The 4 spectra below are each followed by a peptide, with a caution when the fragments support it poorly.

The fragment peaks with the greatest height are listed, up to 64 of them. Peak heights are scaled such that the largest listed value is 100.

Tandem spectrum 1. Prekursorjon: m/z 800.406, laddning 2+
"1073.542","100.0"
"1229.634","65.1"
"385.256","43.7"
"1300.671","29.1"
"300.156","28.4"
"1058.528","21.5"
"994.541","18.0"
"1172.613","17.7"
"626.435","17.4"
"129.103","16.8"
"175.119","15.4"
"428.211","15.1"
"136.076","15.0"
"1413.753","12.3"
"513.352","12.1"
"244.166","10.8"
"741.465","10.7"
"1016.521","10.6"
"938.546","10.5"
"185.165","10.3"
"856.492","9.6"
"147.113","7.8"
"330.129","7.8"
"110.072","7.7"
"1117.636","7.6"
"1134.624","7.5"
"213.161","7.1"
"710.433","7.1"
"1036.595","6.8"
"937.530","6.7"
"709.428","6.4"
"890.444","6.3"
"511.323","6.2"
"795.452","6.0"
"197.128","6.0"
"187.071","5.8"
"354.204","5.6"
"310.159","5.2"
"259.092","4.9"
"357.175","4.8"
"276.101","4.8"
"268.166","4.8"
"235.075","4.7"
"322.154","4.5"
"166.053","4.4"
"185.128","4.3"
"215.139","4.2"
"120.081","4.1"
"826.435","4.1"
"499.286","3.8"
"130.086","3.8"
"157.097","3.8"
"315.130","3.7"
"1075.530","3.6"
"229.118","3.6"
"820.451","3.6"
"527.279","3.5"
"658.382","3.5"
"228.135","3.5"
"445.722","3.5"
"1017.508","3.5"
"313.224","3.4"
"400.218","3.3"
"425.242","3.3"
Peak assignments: GV-CO internal = 129.103; GV internal = 157.097; y1 = 175.119; LA internal = 185.128; b2 = 187.071; AGV internal = 228.135; DL internal = 229.118; b3 = 300.156; DLAG internal = 357.175; y3 = 385.256; a5 = 400.218; b5 = 428.211; a6 = 499.286; y4 = 513.352; b6 = 527.279; y5 = 626.435; y6 = 741.465; y7 = 856.492; y8 = 1016.521; y9 = 1073.542; y10 = 1172.613; y11 = 1229.634; y12 = 1300.671; y13 = 1413.753
Assignment: ADLAGVGC(cam)DDIKPLR
Posterior probability: 0.90

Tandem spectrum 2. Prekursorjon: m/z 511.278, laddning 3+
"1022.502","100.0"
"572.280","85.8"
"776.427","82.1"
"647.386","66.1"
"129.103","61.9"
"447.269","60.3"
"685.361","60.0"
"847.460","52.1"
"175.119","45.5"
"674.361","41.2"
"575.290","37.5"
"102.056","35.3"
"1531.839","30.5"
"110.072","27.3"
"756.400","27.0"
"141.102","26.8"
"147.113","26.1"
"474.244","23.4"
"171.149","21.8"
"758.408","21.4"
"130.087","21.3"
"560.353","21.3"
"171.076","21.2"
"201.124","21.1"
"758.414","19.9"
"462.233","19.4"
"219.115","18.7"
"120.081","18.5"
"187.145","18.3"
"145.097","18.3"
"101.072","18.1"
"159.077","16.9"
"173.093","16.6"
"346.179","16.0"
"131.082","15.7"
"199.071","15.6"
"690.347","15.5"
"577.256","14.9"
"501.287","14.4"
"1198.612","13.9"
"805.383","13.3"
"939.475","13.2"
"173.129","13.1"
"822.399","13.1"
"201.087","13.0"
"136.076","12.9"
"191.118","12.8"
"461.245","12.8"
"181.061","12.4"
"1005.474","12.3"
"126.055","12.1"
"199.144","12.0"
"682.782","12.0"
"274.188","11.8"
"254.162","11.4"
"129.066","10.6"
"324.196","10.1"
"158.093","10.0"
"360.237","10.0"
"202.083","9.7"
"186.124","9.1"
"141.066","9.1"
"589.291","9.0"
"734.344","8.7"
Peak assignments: immonium Q = 101.072; immonium E = 102.056; y1-NH3 = 158.093; y1 = 175.119; y6²⁺ = 324.196; y3 = 360.237; y4 = 447.269; y5 = 560.353; b5 = 572.280; y6 = 647.386; b6 = 685.361; b7 = 756.400; y7-H2O = 758.414; y7 = 776.427; y8 = 847.460
Assignment: K(cam)NSGQLAESLSGKR
Posterior probability: 0.70
Runners-up: (cam)-KNSGQLAESLSGKR 0.10

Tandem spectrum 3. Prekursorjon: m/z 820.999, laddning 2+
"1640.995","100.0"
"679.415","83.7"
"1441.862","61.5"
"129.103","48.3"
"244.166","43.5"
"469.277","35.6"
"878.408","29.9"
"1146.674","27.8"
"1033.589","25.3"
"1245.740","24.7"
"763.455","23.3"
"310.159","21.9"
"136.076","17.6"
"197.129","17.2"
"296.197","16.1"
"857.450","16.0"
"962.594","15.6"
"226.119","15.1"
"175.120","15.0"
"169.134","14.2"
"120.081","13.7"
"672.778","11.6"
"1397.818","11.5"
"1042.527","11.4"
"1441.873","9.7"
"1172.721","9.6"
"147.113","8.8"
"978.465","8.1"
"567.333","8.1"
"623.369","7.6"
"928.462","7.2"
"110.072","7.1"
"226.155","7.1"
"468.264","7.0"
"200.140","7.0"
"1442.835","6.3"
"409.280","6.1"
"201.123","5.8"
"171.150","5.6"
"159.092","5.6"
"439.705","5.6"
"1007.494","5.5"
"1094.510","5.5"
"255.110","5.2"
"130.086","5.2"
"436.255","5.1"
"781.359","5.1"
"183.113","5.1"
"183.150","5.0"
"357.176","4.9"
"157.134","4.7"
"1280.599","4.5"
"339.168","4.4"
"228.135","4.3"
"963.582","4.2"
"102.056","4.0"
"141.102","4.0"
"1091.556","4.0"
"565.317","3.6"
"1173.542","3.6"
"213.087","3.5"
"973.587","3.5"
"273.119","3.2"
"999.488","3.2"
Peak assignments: y1-H2O = 129.103; y1-NH3 = 130.086; y1 = 147.113; PV-CO internal = 169.134; b2-NH3 = 183.113; PV internal = 197.129; b2 = 200.140; PQ internal = 226.119; y2-H2O = 226.155; y2 = 244.166; b6-NH3²⁺ = 296.197; PVVL internal = 409.280; PLPQ internal = 436.255; LK(bio) internal = 468.264; y4 = 469.277; LK(bio)P internal = 565.317; VLK(bio) internal = 567.333; y9²⁺ = 623.369; y6 = 679.415; PVVLK(bio) internal = 763.455; b7 = 962.594; y7 = 1033.589; y8 = 1146.674; b9 = 1172.721; y9 = 1245.740; y11 = 1441.862; p = 1640.995
Assignment: KAPVVLK(bio)PLPQPK
Posterior probability: 0.90

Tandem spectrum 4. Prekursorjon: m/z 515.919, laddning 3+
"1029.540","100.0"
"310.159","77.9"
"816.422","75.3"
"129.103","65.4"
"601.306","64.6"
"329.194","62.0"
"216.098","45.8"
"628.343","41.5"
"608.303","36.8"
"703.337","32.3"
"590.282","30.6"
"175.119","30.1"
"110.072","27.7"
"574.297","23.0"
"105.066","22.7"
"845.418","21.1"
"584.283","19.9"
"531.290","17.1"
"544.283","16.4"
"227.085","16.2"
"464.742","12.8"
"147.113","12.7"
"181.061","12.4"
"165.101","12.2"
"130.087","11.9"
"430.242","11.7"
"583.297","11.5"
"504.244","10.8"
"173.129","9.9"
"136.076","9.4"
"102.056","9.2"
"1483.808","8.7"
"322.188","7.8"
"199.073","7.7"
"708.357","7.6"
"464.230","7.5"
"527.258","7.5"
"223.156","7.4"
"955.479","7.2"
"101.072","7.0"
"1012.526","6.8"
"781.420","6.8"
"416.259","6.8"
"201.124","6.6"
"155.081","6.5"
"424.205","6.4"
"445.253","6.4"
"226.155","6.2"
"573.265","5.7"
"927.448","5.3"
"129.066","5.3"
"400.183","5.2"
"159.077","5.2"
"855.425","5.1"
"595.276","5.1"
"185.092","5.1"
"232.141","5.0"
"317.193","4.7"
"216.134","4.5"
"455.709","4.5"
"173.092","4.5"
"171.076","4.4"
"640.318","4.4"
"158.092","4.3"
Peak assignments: y1-NH3 = 158.092; y3²⁺ = 165.101; y1 = 175.119; b2 = 216.134; y2 = 232.141; y3 = 329.194; b4-NH3 = 400.183; y4 = 430.242; b5 = 504.244; y5-NH3 = 527.258; y5 = 544.283; b6-H2O = 573.265; y6-H2O = 583.297; y6-NH3 = 584.283; y6 = 601.306; y7 = 955.479
Assignment: KSSNSSK(bio)GNTPGR
Posterior probability: 0.90

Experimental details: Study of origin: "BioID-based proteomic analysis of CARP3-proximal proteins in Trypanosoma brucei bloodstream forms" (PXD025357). The sample was taken from Trypanosoma brucei. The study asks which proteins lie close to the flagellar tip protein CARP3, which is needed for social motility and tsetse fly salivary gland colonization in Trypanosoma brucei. The protease used was trypsin. Data acquired on Q Exactive. Processing: isotope clusters collapsed and converted to charge 1; other peaks left as measured.